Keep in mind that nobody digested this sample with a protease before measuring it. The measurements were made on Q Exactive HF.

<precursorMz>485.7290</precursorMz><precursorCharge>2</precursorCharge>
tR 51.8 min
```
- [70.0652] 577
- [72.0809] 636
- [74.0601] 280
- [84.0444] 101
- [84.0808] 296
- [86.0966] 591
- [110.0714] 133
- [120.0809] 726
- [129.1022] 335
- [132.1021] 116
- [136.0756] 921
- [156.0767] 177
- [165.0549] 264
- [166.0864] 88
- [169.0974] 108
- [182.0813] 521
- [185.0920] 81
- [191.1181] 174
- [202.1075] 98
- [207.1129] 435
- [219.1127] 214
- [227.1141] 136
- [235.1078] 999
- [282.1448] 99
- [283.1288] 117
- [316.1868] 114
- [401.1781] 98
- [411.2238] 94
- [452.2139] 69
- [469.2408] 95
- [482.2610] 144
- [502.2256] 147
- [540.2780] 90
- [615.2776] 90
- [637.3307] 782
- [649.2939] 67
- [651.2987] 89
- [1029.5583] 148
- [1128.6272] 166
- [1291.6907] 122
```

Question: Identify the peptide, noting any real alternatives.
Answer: FATPPSSTY (confidence 99%)

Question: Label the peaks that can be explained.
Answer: 70.0652 (imm. P) | 74.0601 (imm. T) | 120.0809 (imm. F) | 136.0756 (imm. Y) | 182.0813 (y1) | 191.1181 (a2) | 219.1127 (b2) | 282.1448 (internal PPS) | 283.1288 (y2) | 651.2987 (y6)

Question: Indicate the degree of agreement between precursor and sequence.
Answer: The calculated m/z is 485.7295, so the error is -0.9 ppm.

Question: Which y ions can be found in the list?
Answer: y1, y2 and y6.

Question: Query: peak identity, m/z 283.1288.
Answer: m/z 283.1288 is assigned as y2, that is, the last 2 residues (TY), charge 1+.